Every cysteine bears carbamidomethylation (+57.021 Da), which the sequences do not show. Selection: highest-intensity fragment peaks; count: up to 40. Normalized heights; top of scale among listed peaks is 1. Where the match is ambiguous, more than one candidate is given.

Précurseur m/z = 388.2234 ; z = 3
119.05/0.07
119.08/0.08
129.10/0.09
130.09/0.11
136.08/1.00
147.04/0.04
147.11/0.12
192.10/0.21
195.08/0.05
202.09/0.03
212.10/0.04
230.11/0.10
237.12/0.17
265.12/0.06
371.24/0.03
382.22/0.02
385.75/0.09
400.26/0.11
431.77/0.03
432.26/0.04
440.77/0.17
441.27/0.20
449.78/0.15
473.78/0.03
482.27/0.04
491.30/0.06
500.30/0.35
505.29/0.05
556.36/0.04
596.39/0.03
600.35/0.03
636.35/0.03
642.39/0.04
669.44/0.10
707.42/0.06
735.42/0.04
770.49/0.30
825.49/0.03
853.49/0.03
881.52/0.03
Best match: YTQTLRPGVK
How sure: 99%
PTMs: none | Explained intensity: 78% | Bonds covered: 7 of 9 | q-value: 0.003 | Neutral mass: 1161.648 Da | Peptide ends: one end was not made by the enzyme | Order taken from the database: P7-V9
Ion assignments:
119.05/0.07 ?
119.08/0.08 ?
129.10/0.09 y1-H2O
130.09/0.11 y1-NH3
136.08/1.00 Y immonium
147.04/0.04 ?
147.11/0.12 y1
192.10/0.21 ?
195.08/0.05 ?
202.09/0.03 ?
212.10/0.04 int. TQ-H2O
230.11/0.10 int. TQ
237.12/0.17 a2
265.12/0.06 b2
371.24/0.03 int. TLR
382.22/0.02 p-H2O+++
385.75/0.09 y7++
400.26/0.11 y4
431.77/0.03 ?
432.26/0.04 ?
440.77/0.17 y8-H2O++
441.27/0.20 y8-NH3++
449.78/0.15 y8++
473.78/0.03 ?
482.27/0.04 ?
491.30/0.06 y9-H2O++
500.30/0.35 y9++
505.29/0.05 ?
556.36/0.04 y5
596.39/0.03 ?
600.35/0.03 ?
636.35/0.03 ?
642.39/0.04 ?
669.44/0.10 y6
707.42/0.06 ?
735.42/0.04 ?
770.49/0.30 y7
825.49/0.03 ?
853.49/0.03 ?
881.52/0.03 y8-NH3

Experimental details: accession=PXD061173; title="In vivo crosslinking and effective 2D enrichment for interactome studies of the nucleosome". The sample was sourced from Homo sapiens. Sample conditions: strain: K562; material: whole cells; treatment: in vivo crosslinking with DSBSO; dose: 2 mM DSBSO; extract: DBCO bead affinity enrichment of crosslinked peptides, size exclusion fractionation; fraction: SEC fraction 10. The digest was prepared with trypsin. The instrument was Orbitrap Eclipse, and the fragmentation method was HCD.